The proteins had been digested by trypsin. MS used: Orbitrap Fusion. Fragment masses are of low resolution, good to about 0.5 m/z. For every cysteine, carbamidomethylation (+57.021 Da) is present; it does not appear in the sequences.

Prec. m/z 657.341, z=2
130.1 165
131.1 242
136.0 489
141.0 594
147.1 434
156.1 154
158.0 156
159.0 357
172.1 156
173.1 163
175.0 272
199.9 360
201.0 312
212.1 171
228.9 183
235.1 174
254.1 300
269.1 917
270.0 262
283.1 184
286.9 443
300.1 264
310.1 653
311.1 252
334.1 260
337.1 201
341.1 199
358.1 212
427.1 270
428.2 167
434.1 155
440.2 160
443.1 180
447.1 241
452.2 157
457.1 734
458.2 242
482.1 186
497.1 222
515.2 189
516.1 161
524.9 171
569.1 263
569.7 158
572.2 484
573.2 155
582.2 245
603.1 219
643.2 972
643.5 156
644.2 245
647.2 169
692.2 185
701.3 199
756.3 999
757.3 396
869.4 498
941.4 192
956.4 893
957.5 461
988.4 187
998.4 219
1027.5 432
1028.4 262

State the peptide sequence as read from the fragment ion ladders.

The precursor ion at m/z 657.341 carries charge 2+, so its neutral mass is 1312.667 Da.

y series from the C-terminal end, starting value H2O + H+ (19.018):
y1 147.1: +128.1 = K/Q
y2 310.1: +163.0 = Y
y3 457.1: +147.0 = F
y4 572.2: +115.1 = D
y5 643.2: +71.0 = A
y6 756.3: +113.1 = L/I
y7 869.4: +113.1 = L/I
y8 956.4: +87.0 = S
y9 1027.5: +71.1 = A
Subtract the last y ion from the whole peptide (MH+): 286.2 = a gap, not read here

b ladder as read from the N-terminus, with a proton (1.007) as the base:
b2 159.0: +158.0 = a mass that would fit A + S, or G + T
b3 286.9: +127.9 = K/Q
b4 358.1: +71.2 = A

Sequence with mass gaps: [158.0 Da](K/Q)ASLLADFY(K/Q). L is written for L/I.

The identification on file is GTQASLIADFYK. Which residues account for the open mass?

Gap 158.0 -> GT (158.069)
Whole peptide: calculated 1312.666 Da, measured 1312.667.

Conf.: almost certain
Peak assignments: y1 at 147.1; y2 at 310.1; y3 at 457.1; y4 at 572.2; y5 at 643.2; y6 at 756.3; y7 at 869.4; y8 at 956.4; y9 at 1027.5; b2 at 159.0; b3 at 286.9; b4 at 358.1; b2-H2O at 141.0; b3-H2O at 269.1; b4-NH3 at 341.1; b5-H2O at 427.1; a2 at 131.1; imm Y at 136.0; y3 13C at 458.2; y4 13C at 573.2; y6 13C at 757.3; y8 13C at 957.5; y9 13C at 1028.4